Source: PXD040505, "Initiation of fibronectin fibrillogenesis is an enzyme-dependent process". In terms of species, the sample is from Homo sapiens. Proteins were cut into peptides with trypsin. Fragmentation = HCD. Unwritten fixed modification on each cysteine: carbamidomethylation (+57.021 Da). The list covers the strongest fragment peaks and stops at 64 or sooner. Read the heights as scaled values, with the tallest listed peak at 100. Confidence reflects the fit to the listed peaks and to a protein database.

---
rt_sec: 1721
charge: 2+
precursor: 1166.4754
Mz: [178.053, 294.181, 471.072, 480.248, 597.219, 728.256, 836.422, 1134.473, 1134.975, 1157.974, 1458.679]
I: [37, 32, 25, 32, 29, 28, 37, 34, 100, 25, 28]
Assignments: y2 294.181, y4 480.248, y8 836.422, b6 597.219, b7 728.256, prec-64^2+ 1134.473, prec-17^2+ 1157.974
Best match: (-17.03)-QGENGQMM(+15.99)SCTCLGNGKGEFK
P(correct): 65%
Also possible: (-17.03)-QGENGQM(+15.99)MSCTCLGNGKGEFK (20%)
Protein match: Fibronectin (FN1, P02751); Protein's organism: Homo sapiens; Precursor neutral mass: 2330.936 Da